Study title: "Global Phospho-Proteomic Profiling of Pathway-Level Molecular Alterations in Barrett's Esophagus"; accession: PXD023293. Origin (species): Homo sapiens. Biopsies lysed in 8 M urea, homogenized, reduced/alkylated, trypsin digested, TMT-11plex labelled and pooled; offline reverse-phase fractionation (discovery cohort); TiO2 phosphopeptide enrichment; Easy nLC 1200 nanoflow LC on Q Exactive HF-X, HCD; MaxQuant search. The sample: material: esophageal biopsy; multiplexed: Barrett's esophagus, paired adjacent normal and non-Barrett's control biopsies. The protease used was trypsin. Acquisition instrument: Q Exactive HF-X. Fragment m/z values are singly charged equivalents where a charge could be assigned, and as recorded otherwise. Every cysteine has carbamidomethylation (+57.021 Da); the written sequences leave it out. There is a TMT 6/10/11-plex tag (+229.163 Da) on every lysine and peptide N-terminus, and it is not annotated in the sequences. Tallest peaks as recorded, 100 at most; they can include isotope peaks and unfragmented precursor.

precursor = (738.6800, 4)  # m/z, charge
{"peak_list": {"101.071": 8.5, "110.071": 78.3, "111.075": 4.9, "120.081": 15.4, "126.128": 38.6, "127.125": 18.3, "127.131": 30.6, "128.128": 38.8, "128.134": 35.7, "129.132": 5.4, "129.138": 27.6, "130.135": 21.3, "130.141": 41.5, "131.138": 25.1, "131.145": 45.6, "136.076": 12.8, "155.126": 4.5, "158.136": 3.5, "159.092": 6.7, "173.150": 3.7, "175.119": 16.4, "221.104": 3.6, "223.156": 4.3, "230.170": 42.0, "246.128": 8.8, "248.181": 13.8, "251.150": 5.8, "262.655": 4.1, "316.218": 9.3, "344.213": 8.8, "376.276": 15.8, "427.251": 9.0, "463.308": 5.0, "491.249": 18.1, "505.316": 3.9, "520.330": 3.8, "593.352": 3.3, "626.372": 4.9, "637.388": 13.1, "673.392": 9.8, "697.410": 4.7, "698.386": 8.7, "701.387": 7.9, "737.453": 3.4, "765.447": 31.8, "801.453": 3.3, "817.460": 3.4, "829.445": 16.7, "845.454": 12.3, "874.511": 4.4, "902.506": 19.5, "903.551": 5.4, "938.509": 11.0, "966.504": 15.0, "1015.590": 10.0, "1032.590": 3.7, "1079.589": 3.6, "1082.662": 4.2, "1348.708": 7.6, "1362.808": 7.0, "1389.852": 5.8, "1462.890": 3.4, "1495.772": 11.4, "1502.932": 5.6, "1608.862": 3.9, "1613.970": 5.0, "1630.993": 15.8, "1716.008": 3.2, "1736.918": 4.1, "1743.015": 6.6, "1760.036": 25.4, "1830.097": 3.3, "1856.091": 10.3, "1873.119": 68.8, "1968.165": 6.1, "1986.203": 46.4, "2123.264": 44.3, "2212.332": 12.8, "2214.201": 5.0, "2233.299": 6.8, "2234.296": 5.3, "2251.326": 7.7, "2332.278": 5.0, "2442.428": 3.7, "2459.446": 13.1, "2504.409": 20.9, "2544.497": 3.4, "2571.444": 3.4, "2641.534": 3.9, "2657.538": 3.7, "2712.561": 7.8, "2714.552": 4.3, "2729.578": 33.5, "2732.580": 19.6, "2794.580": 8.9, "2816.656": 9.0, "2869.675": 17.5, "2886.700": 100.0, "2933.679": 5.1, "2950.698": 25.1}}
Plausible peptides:
  NM[+15.9949]PLQHLLEQIKELEKER (prob. 99%)
Modifications: oxidation on M2
Theoretical neutral mass: 2950.6882 Da
Matched intensity: 64%
Backbone bonds with an ion: 13 of 17
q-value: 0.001
Species: Homo sapiens
Assignments: immonium Q (101.07), immonium H (110.07), immonium H iso1 (111.08), reporter (126.13), reporter (127.13), reporter (127.13), reporter (128.13), reporter (128.13), reporter (129.13), reporter (129.14), reporter (130.14), reporter (130.14), reporter (131.14), reporter (131.15), y1 (175.12), tag ion (230.17), a1 (316.22), b1 (344.21), b2-CH4SO (427.25), b2 (491.25), b4-CH4SO (637.39), a4 (673.39), b4 (701.39), b5-CH4SO (765.45), a5 (801.45), b5 (829.45), b6-CH4SO (902.51), y5 (903.55), a6 (938.51), b6 (966.50), b7-CH4SO (1015.59), y6 (1032.59), b7 (1079.59), y7 (1389.85), y8 (1502.93), y9-NH3 (1613.97), y9 (1630.99), y10-NH3 (1743.02), y10 (1760.04), y11-NH3 (1856.09), y11 (1873.12), y12 (1986.20), y13 (2123.26), y14-H2O (2233.30), y14-H2O iso1 (2234.30), y14 (2251.33), y17-CH4SO (2544.50)